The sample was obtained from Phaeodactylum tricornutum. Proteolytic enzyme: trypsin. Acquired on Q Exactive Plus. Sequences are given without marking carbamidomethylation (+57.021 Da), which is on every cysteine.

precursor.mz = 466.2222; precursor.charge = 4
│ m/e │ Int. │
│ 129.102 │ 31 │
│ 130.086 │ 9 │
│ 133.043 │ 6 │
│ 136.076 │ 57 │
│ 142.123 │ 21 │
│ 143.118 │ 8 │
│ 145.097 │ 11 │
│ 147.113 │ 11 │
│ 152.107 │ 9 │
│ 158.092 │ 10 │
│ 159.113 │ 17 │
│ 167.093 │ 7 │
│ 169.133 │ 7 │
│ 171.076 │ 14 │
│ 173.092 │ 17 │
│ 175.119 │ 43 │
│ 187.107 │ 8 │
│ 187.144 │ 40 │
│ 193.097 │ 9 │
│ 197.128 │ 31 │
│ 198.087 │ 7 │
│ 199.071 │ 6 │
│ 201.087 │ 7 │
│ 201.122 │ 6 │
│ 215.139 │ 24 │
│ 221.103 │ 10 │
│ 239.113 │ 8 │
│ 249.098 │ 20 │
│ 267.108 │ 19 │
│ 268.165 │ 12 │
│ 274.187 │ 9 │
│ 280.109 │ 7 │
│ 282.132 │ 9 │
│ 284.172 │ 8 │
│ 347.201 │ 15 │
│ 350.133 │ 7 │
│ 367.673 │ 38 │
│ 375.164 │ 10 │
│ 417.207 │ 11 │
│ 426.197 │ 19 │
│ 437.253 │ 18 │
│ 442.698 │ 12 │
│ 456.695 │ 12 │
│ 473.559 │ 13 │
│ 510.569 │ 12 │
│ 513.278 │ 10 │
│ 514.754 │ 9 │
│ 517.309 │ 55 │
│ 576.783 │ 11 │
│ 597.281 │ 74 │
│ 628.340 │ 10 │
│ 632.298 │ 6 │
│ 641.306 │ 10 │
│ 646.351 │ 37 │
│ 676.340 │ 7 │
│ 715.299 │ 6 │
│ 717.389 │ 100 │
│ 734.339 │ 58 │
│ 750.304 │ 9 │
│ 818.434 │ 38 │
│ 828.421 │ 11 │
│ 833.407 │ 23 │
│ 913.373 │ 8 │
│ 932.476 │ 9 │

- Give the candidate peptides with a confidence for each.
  {"QSVEHEGYVVHCYVR": "99%"}

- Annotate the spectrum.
  y1 (175.119) | y2 (274.187) | y3 (437.253) | y4 (597.281) | y5 (734.339) | y5^2 (367.673) | y6 (833.407) | y6^2 (417.207) | y7 (932.476) | y9^2 (576.783) | y10^2 (641.306) | y11^3 (473.559) | y1-17 (158.092) | y10-18^2 (632.298) | b2-18 (198.087) | b2-17 (199.071) | b4-18 (426.197) | b5-18^2 (282.132) | b7-17 (750.304) | b7-18^2 (375.164) | b8-17 (913.373) | b8-18^2 (456.695) | internal-SV-28 (159.113) | internal-SV (187.107) | internal-EH-28 (239.113) | internal-EH-18 (249.098) | internal-EH (267.108) | internal-EGY (350.133) | imm(C(cam)) (133.043) | imm(Y) (136.076)
Further peaks fit a co-eluting peptide: LTAEGIATR (2+, m/z 466.26): b2 (215.139) | y3 (347.201) | y5 (517.309) | y6 (646.351) | y7 (717.389) | y8 (818.434)